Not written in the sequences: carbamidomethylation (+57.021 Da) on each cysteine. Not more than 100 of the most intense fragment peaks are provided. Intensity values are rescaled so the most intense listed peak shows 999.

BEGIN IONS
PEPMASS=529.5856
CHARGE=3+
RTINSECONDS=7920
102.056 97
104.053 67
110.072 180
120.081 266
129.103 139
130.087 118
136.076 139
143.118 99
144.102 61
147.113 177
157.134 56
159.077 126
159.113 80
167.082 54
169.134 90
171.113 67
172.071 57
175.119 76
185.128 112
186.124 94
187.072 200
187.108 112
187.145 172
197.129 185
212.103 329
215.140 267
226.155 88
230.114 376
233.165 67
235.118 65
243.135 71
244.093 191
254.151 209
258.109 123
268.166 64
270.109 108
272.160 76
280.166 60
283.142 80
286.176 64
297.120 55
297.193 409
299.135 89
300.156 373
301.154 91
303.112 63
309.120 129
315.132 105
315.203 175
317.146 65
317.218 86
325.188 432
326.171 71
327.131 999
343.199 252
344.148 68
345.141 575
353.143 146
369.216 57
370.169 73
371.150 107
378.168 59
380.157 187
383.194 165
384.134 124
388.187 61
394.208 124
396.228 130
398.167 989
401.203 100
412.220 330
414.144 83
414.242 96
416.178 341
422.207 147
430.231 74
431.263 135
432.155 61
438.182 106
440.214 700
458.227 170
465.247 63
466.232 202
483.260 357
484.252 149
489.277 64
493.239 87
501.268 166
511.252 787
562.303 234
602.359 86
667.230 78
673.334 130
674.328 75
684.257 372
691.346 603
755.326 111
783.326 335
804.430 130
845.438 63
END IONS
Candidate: NWHMDVIEMNGIK
Posterior probability: 99%
Lower-ranked matches: -
Elemental formula: C69H107N19O20S2
Precursor error: -2.0 ppm
Explained intensity: 18%
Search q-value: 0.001
Measured neutral mass: 1585.735 Da
Stretches of unproven order: N1-D5, G11-I12
Annotated peaks: 147.113 y1 | 317.218 y3 | 159.113 y3 2+ | 431.263 y4 | 562.303 y5 | 691.346 y6 | 804.430 y7 | 684.257 b5 | 783.326 b6 | 129.103 y1-H2O | 130.087 y1-NH3 | 673.334 y6-H2O | 394.208 y7-NH3 2+ | 667.230 b5-NH3 | 755.326 a6 | 102.056 imm(E) | 104.053 imm(M) | 110.072 imm(H)

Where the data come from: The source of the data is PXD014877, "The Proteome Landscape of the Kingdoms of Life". Recorded for this sample: organism: Gallus gallus; fraction: high-pH fraction 7. Protease for the digest: trypsin. The fragmentation method was HCD, and the measurements were made on Q Exactive.